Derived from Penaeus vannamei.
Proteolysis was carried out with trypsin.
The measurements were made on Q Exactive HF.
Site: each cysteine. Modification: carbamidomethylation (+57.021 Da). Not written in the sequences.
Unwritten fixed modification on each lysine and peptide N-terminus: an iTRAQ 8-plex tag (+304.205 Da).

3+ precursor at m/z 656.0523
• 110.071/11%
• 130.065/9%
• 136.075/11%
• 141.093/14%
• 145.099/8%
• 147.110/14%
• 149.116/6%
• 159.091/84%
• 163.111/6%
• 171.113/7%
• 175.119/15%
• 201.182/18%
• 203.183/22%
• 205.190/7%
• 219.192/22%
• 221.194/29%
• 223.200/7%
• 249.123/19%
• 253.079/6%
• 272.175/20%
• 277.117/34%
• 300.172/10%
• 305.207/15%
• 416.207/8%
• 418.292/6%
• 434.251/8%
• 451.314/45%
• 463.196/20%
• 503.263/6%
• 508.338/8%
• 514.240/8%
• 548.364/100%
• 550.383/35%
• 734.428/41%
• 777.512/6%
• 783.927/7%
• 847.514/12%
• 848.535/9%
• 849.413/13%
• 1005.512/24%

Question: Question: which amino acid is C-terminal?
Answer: Lysine (K).

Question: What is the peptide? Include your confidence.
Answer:
1. EGEASAVGLANIVK (confidence 0.99)

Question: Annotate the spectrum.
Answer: 305.207 -> whole tag, 434.251 -> b1, 451.314 -> y1, 550.383 -> y2, 777.512 -> y4, 848.535 -> y5, 849.413 -> b6, 1005.512 -> b8

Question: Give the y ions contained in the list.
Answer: y1, y2, y4 and y5.

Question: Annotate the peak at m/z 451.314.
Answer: Identity of m/z 451.314: y1 - the last residue (K), charge 1+.

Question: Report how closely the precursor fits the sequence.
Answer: Calculated m/z: 656.0525; error: -0.3 ppm.

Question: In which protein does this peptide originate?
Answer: Transmembrane and ubiquitin-like domain-containing protein 2 (C7M84_000296, A0A423TX03), residues 74 to 87.